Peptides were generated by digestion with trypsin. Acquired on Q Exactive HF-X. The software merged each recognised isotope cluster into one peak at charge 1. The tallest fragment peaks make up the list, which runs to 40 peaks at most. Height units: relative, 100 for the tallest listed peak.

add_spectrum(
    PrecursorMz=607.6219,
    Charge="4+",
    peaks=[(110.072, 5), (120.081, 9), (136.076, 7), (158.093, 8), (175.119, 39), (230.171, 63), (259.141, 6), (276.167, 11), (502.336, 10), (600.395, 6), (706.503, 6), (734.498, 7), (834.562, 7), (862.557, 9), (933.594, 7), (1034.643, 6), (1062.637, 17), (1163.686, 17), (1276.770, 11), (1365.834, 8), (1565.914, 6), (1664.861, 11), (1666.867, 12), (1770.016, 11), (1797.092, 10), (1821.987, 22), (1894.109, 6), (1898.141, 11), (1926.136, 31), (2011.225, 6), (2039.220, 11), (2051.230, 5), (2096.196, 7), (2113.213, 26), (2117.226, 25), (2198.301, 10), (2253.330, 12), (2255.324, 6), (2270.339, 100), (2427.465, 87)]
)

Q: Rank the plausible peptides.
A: [+229.1629]-FK[+229.1629]QAETLYK[+229.1629]EILTR 99%

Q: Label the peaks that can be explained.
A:
120.081: Imm-F
136.076: Imm-Y
158.093: y1-NH3
175.119: y1
230.171: cleaved tag
259.141: y2-NH3
276.167: y2
502.336: y4
600.395: internal K[+229.1629]EI
706.503: a2
734.498: b2
834.562: a3
862.557: b3
933.594: b4
1034.643: a5
1062.637: b5
1163.686: b6
1276.770: b7
1365.834: y9
1565.914: y11
1797.092: b9
1898.141: a10
1926.136: b10
2011.225: a11
2039.220: b11
2051.230: y13
2427.465: p

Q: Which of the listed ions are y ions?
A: y1, y2, y4, y9, y11 and y13.

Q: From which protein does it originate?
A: Kinesin light chain 1 (KLC1, Q07866), residues 397 to 410.

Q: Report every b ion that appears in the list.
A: b2, b3, b4, b5, b6, b7, b9, b10 and b11.

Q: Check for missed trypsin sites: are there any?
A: Total missed: 2 (after K2 and K9).